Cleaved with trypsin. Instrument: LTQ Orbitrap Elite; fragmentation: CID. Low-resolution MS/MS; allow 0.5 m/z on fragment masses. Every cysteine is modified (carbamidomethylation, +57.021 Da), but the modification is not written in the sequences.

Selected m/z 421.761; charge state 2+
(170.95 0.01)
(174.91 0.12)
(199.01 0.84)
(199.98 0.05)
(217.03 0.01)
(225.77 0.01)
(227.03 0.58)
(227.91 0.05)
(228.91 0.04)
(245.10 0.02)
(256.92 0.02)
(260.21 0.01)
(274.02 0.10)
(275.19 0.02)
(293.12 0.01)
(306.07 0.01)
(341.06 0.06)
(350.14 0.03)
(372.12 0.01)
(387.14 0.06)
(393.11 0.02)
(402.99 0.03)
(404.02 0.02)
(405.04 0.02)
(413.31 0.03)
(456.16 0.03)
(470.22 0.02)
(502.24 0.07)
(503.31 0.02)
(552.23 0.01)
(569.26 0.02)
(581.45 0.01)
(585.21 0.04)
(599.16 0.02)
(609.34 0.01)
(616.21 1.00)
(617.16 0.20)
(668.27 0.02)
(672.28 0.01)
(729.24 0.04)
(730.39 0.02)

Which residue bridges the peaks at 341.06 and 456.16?
Here the gap is 115.10, a match for aspartate (D) with its residue mass of 115.03.

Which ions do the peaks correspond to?
y1 +R	174.91
y2 +V	274.02
y3 +L	387.14
y4 +D	502.24
y5 +N	616.21
y6 +L	729.24
b2 +LL	227.03
b3 +N	341.06
b4 +D	456.16
a2	199.01
y4+i	503.31
y5+i	617.16
y6+i	730.39

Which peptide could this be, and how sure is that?
1) LLNDLVR (99%)

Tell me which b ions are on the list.
b2, b3 and b4.

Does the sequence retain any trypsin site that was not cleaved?
No missed sites.